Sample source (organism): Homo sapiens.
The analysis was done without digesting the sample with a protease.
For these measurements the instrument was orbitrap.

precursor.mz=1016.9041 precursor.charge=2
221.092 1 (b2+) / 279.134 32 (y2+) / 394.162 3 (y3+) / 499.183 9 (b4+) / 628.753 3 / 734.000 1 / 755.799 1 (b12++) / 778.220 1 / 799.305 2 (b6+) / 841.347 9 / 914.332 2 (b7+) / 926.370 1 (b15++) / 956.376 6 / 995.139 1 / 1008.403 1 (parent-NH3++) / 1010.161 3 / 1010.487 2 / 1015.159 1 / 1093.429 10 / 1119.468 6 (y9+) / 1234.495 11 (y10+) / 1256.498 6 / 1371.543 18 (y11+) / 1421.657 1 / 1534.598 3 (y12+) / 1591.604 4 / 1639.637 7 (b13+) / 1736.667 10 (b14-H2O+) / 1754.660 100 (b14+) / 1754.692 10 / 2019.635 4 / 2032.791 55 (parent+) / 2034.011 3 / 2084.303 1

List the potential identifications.
YGYDYHDYRGGYEDPY, 99%

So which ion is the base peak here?
The signal at m/z 1754.660 is annotated b14+: the first 14 residues (YGYDYHDYRGGYED), charge 1+.

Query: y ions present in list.
y2, y3, y9, y10, y11 and y12.